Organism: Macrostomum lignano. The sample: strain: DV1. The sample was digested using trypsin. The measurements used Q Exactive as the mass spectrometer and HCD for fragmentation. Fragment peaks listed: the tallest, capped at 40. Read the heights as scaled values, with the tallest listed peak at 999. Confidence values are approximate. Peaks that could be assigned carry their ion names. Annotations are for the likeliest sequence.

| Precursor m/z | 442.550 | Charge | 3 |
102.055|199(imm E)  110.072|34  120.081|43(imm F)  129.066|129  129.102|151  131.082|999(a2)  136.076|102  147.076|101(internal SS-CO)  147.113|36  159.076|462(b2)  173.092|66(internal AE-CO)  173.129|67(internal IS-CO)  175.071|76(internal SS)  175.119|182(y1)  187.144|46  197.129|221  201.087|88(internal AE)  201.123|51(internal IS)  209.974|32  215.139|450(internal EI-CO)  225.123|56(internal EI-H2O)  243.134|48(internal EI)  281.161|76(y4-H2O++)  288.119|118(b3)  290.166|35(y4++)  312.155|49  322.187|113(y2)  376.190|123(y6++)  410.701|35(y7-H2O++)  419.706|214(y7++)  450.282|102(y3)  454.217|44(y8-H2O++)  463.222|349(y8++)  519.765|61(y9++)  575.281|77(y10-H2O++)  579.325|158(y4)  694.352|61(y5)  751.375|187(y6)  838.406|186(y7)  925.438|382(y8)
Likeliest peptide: SAEISSGDEKFR (99%)
PTMs: none
Elemental formula: C55H88N16O22
Share of listed intensity explained: 87%
Stretches of unproven order: S1-A2